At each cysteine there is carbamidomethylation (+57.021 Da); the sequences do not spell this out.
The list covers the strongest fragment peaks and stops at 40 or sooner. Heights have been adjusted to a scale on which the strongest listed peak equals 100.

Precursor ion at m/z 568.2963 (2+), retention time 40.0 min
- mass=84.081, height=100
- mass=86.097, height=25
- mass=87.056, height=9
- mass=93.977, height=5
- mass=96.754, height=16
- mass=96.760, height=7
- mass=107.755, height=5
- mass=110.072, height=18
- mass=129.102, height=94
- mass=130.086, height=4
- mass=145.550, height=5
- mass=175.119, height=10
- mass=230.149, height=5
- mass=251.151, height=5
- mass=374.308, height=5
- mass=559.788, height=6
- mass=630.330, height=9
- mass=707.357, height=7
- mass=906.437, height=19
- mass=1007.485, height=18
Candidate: KTFENQVNR [99%]
Error: -0.1 ppm; Matched intensity: 46%; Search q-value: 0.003; Neutral mass: 1134.578 Da; Order taken from the database: F3-E4, N5-N8
Assigned peaks:
m/z 175.12: y_1
m/z 630.33: y_5
m/z 906.44: y_7
m/z 1007.49: y_8
m/z 230.15: b_2
m/z 84.08: immonium K-NH3
m/z 87.06: immonium N

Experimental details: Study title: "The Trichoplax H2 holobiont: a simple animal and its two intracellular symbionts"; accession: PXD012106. Derived from Trichoplax sp. H2. Sample conditions: material: whole animals. The protein sample was treated with trypsin for digestion. The measurements used Q Exactive as the mass spectrometer and HCD for fragmentation.